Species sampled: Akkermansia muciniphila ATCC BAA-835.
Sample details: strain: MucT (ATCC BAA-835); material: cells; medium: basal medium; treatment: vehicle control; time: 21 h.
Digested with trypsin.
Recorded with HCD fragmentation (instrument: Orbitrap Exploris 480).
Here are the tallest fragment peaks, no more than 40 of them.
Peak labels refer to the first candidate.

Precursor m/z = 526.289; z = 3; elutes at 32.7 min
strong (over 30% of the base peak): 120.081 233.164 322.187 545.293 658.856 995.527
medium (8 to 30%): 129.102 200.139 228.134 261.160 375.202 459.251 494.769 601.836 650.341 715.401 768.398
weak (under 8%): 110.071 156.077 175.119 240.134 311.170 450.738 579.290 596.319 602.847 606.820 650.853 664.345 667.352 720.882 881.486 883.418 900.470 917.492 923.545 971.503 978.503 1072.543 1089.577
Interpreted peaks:
  175.119 y1 +R
  322.187 y2 +F
  917.492 y7
  459.251 y7(2+)
  494.769 y8(2+) +A
  1089.577 y9 +T
  545.293 y9(2+)
  601.836 y10(2+) +I
  658.856 y11(2+) +N
  715.401 y12(2+) +I
  261.160 b2 +FI
  375.202 b3 +N
  900.470 y7-NH3
  450.738 y7-NH3(2+)
  971.503 y8-NH3
  1072.543 y9-NH3
  650.341 y11-NH3(2+)
  233.164 a2
  200.139 internal IN-CO
  228.134 internal IN
  120.081 immonium F
Peptide matches:
#1 FINITAPNIRDFR (0.99)
Formula: C72H113N21O19 | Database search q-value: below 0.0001 | Protein match: Large ribosomal subunit protein uL5 (rplE, B2UQM3) | Location: 105-117 | Organism: Akkermansia muciniphila | Neutral mass: 1575.845 Da | Order not shown by the fragments: P7-D11